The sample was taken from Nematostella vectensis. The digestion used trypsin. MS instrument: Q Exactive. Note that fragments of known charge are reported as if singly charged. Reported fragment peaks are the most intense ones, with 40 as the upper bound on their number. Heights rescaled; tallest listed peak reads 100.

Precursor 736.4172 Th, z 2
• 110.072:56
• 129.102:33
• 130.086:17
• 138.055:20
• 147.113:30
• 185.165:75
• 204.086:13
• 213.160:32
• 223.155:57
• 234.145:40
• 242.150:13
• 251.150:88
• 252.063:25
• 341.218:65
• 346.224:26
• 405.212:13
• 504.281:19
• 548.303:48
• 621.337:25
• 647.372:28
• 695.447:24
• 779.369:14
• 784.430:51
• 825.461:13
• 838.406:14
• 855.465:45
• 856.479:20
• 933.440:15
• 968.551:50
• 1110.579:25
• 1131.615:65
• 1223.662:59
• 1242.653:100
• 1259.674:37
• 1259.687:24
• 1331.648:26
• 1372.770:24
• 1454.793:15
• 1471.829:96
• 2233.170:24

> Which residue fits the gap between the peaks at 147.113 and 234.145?
Spacing 87.032 -> serine (S), residue mass 87.032.

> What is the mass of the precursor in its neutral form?
Mass (neutral) 1470.820 Da, computed as (m/z − 1.00728) × 2.

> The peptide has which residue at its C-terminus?
The residue is lysine (K).

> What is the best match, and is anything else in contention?
#1 VIQYLAHVSGGISK: 99%

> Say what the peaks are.
m/z 1242.653: y12-NH3
m/z 1471.829: p
m/z 185.165: a2
m/z 341.218: b3
m/z 1131.615: y11
m/z 110.072: Imm-H
m/z 784.430: y8
m/z 968.551: y10
m/z 548.303: y6
m/z 855.465: y9
m/z 234.145: y2
m/z 1259.674: y12
m/z 129.102: y1-H2O
m/z 213.160: b2
m/z 147.113: y1
m/z 647.372: y7
m/z 621.337: y12-H2O++
m/z 1372.770: y13
m/z 504.281: b4
m/z 130.086: y1-NH3
m/z 242.150: int. IQ
m/z 405.212: int. IQY
m/z 825.461: b7

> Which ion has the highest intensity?
m/z 1242.653 is due to y12-NH3, that is, the last 12 residues (QYLAHVSGGISK), charge 1+ after loss of ammonia.